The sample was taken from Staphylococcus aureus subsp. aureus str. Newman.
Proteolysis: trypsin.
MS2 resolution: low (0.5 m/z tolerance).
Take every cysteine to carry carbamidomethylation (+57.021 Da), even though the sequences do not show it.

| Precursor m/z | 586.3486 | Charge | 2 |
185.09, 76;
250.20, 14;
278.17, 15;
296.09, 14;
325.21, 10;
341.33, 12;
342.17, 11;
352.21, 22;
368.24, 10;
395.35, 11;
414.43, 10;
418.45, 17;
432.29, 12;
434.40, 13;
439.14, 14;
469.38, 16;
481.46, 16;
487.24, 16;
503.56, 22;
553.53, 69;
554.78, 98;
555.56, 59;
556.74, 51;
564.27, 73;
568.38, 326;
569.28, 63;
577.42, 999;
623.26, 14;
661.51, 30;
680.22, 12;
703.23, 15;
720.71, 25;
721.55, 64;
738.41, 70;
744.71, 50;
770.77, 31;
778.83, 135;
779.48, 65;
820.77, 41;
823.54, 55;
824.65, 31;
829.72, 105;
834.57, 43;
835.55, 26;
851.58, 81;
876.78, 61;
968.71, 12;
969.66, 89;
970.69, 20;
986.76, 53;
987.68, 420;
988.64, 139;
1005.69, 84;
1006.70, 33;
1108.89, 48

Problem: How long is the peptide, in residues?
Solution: 9 residues in total.

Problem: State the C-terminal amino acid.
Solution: Arginine, R.

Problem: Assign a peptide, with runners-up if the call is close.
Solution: R[Label:13C(6)15N(4)]ETNLNIK[Label:13C(6)15N(2)]R[Label:13C(6)15N(4)]
Estimated probability: 98%

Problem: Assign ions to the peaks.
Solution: precursor-H2O^2+ = 577.42, b(8) = 987.68, b(8)-H2O = 969.66, y(8) = 1005.69, b(7) = 851.58, y(1) = 185.09, b(6) = 738.41, b(6)-NH3 = 721.55, y(7) = 876.78, a(7) = 823.54, b(7)-NH3 = 834.57, y(8) M+1 = 1006.70, y(5) = 661.51, b(7)-NH3 M+1 = 835.55, y(8)^2+ = 503.56, y(3) = 434.40

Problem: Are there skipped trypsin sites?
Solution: Zero missed sites.

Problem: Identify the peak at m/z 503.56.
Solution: The ion y(8)^2+ gives the peak at m/z 503.56; it corresponds to the last 8 residues (ETNLNIKR), charge 2+.

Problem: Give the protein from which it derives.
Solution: Small ribosomal subunit protein uS13 (rpsM, A6QJ68), residues 71 to 79.

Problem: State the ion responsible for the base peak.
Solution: The ion precursor-H2O^2+ accounts for m/z 577.42: the whole peptide after loss of water.